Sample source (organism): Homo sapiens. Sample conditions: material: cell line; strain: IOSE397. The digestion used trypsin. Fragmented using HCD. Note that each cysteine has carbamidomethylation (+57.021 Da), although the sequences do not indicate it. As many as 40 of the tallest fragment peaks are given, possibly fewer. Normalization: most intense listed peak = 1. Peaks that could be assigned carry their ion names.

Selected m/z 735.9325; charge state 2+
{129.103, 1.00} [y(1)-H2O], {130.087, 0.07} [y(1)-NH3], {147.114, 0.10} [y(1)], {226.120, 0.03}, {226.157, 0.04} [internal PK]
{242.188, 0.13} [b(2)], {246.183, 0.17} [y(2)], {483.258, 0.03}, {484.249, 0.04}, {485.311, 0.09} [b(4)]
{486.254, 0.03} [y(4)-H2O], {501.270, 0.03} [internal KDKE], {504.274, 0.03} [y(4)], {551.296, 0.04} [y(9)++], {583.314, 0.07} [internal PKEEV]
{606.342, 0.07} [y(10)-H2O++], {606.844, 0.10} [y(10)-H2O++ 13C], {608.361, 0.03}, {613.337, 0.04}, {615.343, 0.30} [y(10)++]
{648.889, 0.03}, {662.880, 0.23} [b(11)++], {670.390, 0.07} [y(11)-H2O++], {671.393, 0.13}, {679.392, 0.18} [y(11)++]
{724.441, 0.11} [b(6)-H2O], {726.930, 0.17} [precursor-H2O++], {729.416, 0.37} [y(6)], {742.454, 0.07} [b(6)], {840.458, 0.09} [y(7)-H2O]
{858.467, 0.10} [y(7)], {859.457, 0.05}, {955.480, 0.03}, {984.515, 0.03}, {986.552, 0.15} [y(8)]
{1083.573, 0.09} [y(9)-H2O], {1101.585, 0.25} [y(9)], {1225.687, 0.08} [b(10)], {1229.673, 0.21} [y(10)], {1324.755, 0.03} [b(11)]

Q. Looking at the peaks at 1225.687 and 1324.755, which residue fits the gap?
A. Gap of 99.068 observed, consistent with residue mass 99.068 for valine (V).

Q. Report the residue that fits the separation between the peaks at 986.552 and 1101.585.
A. Gap of 115.033 observed, consistent with residue mass 115.027 for aspartate (D).

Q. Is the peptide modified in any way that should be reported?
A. None.

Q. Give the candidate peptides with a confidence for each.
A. IKKDKEPKEEVK
Match confidence: 0.99

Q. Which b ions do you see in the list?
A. b2, b4, b6, b10 and b11.

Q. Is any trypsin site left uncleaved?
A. No cut occurred after K2, K3, K5 and K8, so the count is 4.

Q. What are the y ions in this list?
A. y1, y2, y4, y6, y7, y8, y9, y10 and y11.

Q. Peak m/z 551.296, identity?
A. m/z 551.296 = y(9)++; the last 9 residues (DKEPKEEVK), charge 2+.